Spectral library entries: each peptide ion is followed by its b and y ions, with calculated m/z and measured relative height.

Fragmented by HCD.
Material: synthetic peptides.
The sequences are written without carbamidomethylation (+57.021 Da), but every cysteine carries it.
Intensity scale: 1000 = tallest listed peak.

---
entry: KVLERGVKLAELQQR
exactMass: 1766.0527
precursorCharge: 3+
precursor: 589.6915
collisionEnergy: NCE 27
msms:
  - [175.1190, 90, "y1"]
  - [228.1707, 43, "b2"]
  - [303.1775, 38, "y2"]
  - [341.2547, 13, "b3"]
  - [372.7036, 18, "y6^2"]
  - [391.7478, 26, "b7^2"]
  - [429.2456, 38, "y7^2"]
  - [431.2361, 116, "y3"]
  - [455.7953, 242, "b8^2"]
  - [493.2931, 81, "y8^2"]
  - [512.3373, 370, "b9^2"]
  - [544.3202, 210, "y4"]
  - [547.8558, 229, "b10^2"]
  - [571.3380, 21, "y10^2"]
  - [612.3771, 162, "b11^2"]
  - [626.3984, 16, "b5"]
  - [649.3886, 71, "y11^2"]
  - [668.9192, 76, "b12^2"]
  - [673.3628, 296, "y5"]
  - [683.4199, 82, "b6"]
  - [713.9099, 83, "y12^2"]
  - [732.9485, 29, "b13^2"]
  - [744.3999, 462, "y6"]
  - [770.4519, 1000, "y13^2"]
  - [782.4883, 127, "b7"]
  - [796.9778, 31, "b14^2"]
  - [819.9861, 678, "y14^2"]
  - [857.4839, 205, "y7"]
  - [910.5833, 68, "b8"]
  - [985.5789, 23, "y8"]
  - [1141.6688, 14, "y10"]

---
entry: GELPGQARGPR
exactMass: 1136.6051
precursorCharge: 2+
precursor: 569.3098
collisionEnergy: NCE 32
msms:
  - [175.1190, 78, "y1"]
  - [187.0713, 225, "b2"]
  - [272.1717, 41, "y2"]
  - [300.1554, 76, "b3"]
  - [329.1932, 85, "y3"]
  - [419.7357, 568, "y8^2"]
  - [476.2778, 1000, "y9^2"]
  - [556.3314, 16, "y5"]
  - [741.4114, 48, "y7"]
  - [809.4265, 55, "b8"]
  - [838.4642, 232, "y8"]
  - [963.5007, 46, "b10"]

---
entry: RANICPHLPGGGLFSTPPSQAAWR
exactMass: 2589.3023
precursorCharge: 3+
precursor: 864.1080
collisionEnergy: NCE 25
msms:
  - [175.1190, 113, "y1"]
  - [425.2111, 560, "b7^2"]
  - [456.7379, 424, "y8^2"]
  - [481.7531, 541, "b8^2"]
  - [615.3032, 131, "b5"]
  - [615.8116, 105, "b12^2"]
  - [672.3537, 491, "b13^2"]
  - [745.8879, 280, "b14^2"]
  - [789.4039, 279, "b15^2"]
  - [814.9126, 850, "y16^2"]
  - [815.4158, 904, "y7"]
  - [839.9277, 372, "b16^2"]
  - [849.4148, 364, "b7"]
  - [912.4686, 1000, "y8"]
  - [962.4989, 768, "b8"]
  - [988.5105, 149, "y19^2"]
  - [1013.5163, 208, "y9"]
  - [1068.5258, 323, "y20^2"]
  - [1100.5483, 319, "y10"]
  - [1247.6167, 199, "y11"]
  - [1628.8180, 254, "y16"]

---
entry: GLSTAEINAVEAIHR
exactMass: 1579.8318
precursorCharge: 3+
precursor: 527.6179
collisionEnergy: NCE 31
msms:
  - [171.1128, 445, "b2"]
  - [175.1190, 264, "y1"]
  - [258.1448, 105, "b3"]
  - [312.1779, 246, "y2"]
  - [313.1745, 67, "y5^2"]
  - [362.7086, 36, "y6^2"]
  - [425.2619, 174, "y3"]
  - [455.2487, 127, "y8^2"]
  - [496.2990, 363, "y4"]
  - [511.7907, 134, "y9^2"]
  - [576.3120, 91, "y10^2"]
  - [611.8306, 221, "y11^2"]
  - [625.3416, 1000, "y5"]
  - [705.8704, 172, "y13^2"]
  - [724.4100, 479, "y6"]
  - [795.4471, 422, "y7"]
  - [909.4901, 704, "y8"]
  - [1022.5742, 250, "y9"]
  - [1151.6167, 78, "y10"]
  - [1222.6538, 64, "y11"]

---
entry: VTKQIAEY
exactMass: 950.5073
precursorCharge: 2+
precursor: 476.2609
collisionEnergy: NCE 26
msms:
  - [182.0812, 1000, "y1"]
  - [201.1234, 222, "b2"]
  - [285.6841, 12, "b5^2"]
  - [311.1237, 126, "y2"]
  - [321.2027, 61, "b6^2"]
  - [329.2183, 27, "b3"]
  - [382.1609, 85, "y3"]
  - [385.7240, 144, "b7^2"]
  - [426.7267, 14, "y7^2"]
  - [457.2769, 90, "b4"]
  - [495.2449, 16, "y4"]
  - [641.3981, 368, "b6"]
  - [751.3985, 523, "y6"]
  - [770.4407, 572, "b7"]
  - [852.4462, 471, "y7"]

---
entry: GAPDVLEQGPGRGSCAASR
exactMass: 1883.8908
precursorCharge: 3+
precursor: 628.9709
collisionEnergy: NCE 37
msms:
  - [129.0659, 106, "b2"]
  - [175.1190, 235, "y1"]
  - [226.1186, 107, "b3"]
  - [509.7460, 103, "y10^2"]
  - [538.2567, 335, "y11^2"]
  - [564.2559, 64, "y5"]
  - [602.2860, 462, "y12^2"]
  - [666.8073, 650, "y13^2"]
  - [708.3093, 113, "y7"]
  - [723.3493, 1000, "y14^2"]
  - [772.8835, 541, "y15^2"]
  - [830.3970, 719, "y16^2"]
  - [878.9234, 213, "y17^2"]

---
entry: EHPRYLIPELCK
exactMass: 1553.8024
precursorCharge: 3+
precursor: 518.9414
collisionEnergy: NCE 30
msms:
  - [147.1128, 60, "y1"]
  - [260.6350, 4, "b4^2"]
  - [267.1088, 325, "b2"]
  - [307.1435, 182, "y2"]
  - [323.6651, 378, "y5^2"]
  - [342.1666, 30, "b5^2"]
  - [380.2071, 3, "y6^2"]
  - [398.7086, 172, "b6^2"]
  - [420.2275, 157, "y3"]
  - [455.2507, 87, "b7^2"]
  - [503.7771, 6, "b8^2"]
  - [549.2701, 68, "y4"]
  - [568.2984, 16, "b9^2"]
  - [596.3314, 12, "y9^2"]
  - [644.8577, 1000, "y10^2"]
  - [646.3229, 893, "y5"]
  - [683.3260, 24, "b5"]
  - [713.3872, 15, "y11^2"]
  - [759.4069, 51, "y6"]
  - [796.4100, 181, "b6"]
  - [872.4910, 6, "y7"]
  - [909.4941, 109, "b7"]
  - [1035.5543, 6, "y8"]
  - [1135.5895, 15, "b9"]

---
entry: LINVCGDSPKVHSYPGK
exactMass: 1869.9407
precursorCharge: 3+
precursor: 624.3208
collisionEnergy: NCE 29
msms:
  - [147.1128, 82, "y1"]
  - [204.1343, 57, "y2"]
  - [227.1754, 252, "b2"]
  - [301.1870, 529, "y3"]
  - [341.2183, 230, "b3"]
  - [440.2867, 37, "b4"]
  - [464.2504, 52, "y4"]
  - [506.7823, 33, "y9^2"]
  - [550.2984, 75, "y10^2"]
  - [551.2824, 65, "y5"]
  - [592.3106, 59, "b11^2"]
  - [600.3174, 21, "b5"]
  - [607.8118, 29, "y11^2"]
  - [636.3226, 146, "y12^2"]
  - [688.3413, 81, "y6"]
  - [716.3379, 629, "y13^2"]
  - [765.8721, 268, "y14^2"]
  - [787.4097, 28, "y7"]
  - [822.8936, 1000, "y15^2"]
  - [879.4356, 118, "y16^2"]
  - [915.5047, 14, "y8"]
  - [1012.5574, 67, "y9"]
  - [1099.5895, 38, "y10"]
  - [1214.6165, 13, "y11"]
  - [1271.6378, 40, "y12"]
  - [1431.6686, 47, "y13"]

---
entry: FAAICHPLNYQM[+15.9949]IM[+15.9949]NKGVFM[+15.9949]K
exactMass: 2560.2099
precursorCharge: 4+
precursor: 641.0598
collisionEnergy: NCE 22
msms:
  - [147.1128, 18, "y1"]
  - [219.1128, 194, "b2"]
  - [290.1499, 47, "b3"]
  - [597.3065, 10, "y5"]
  - [621.3052, 52, "y15^3"]
  - [623.8033, 18, "y10^2"]
  - [666.9915, 15, "y16^3"]
  - [687.8326, 12, "y11^2"]
  - [700.3235, 16, "b6"]
  - [720.3350, 142, "y17^3"]
  - [758.0297, 147, "y18^3"]
  - [769.3642, 9, "y12^2"]
  - [781.7087, 1000, "y19^3"]
  - [805.3878, 245, "y20^3"]
  - [805.7087, 254, "b20^3"]
  - [826.3857, 16, "y13^2"]
  - [839.4444, 12, "y7"]
  - [910.4604, 10, "b8"]
  - [931.4541, 42, "y15^2"]
  - [999.9835, 10, "y16^2"]

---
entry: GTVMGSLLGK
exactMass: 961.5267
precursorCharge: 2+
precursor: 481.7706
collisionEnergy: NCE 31
msms:
  - [147.1128, 76, "y1"]
  - [159.0764, 141, "b2"]
  - [204.1343, 219, "y2"]
  - [258.1448, 125, "b3"]
  - [317.2183, 187, "y3"]
  - [389.1853, 42, "b4"]
  - [402.7360, 34, "y8^2"]
  - [430.3024, 47, "y4"]
  - [517.3344, 75, "y5"]
  - [574.3559, 772, "y6"]
  - [705.3964, 1000, "y7"]
  - [804.4648, 337, "y8"]

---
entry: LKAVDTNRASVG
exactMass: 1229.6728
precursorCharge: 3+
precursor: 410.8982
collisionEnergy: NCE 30
msms:
  - [175.1077, 270, "y2"]
  - [242.1863, 681, "b2"]
  - [264.1630, 74, "b5^2"]
  - [313.2234, 258, "b3"]
  - [314.6869, 26, "b6^2"]
  - [412.2918, 96, "b4"]
  - [449.7589, 242, "b8^2"]
  - [485.2774, 295, "b9^2"]
  - [489.2780, 99, "y5"]
  - [527.3188, 134, "b5"]
  - [528.7935, 1000, "b10^2"]
  - [578.3276, 41, "b11^2"]
  - [603.3209, 171, "y6"]
  - [704.3686, 64, "y7"]
  - [819.3955, 27, "y8"]
  - [1056.5796, 85, "b10"]

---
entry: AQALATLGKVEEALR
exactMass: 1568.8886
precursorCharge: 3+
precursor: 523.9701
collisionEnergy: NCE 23
msms:
  - [175.1190, 3, "y1"]
  - [200.1030, 261, "b2"]
  - [271.1401, 98, "b3"]
  - [288.2030, 2, "y2"]
  - [309.1663, 1, "y5^2"]
  - [358.7005, 4, "y6^2"]
  - [359.2401, 6, "y3"]
  - [384.2242, 24, "b4"]
  - [422.7480, 6, "y7^2"]
  - [427.7584, 3, "b9^2"]
  - [451.2587, 32, "y8^2"]
  - [455.2613, 12, "b5"]
  - [477.2926, 4, "b10^2"]
  - [488.2827, 12, "y4"]
  - [507.8008, 28, "y9^2"]
  - [541.8138, 5, "b11^2"]
  - [556.3090, 4, "b6"]
  - [558.3246, 98, "y10^2"]
  - [593.8431, 206, "y11^2"]
  - [617.3253, 19, "y5"]
  - [650.3852, 232, "y12^2"]
  - [669.3930, 3, "b7"]
  - [685.9037, 1000, "y13^2"]
  - [716.3937, 13, "y6"]
  - [726.4145, 1, "b8"]
  - [749.9330, 11, "y14^2"]
  - [844.4887, 2, "y7"]
  - [854.5094, 3, "b9"]
  - [901.5101, 7, "y8"]
  - [953.5778, 2, "b10"]
  - [1014.5942, 1, "y9"]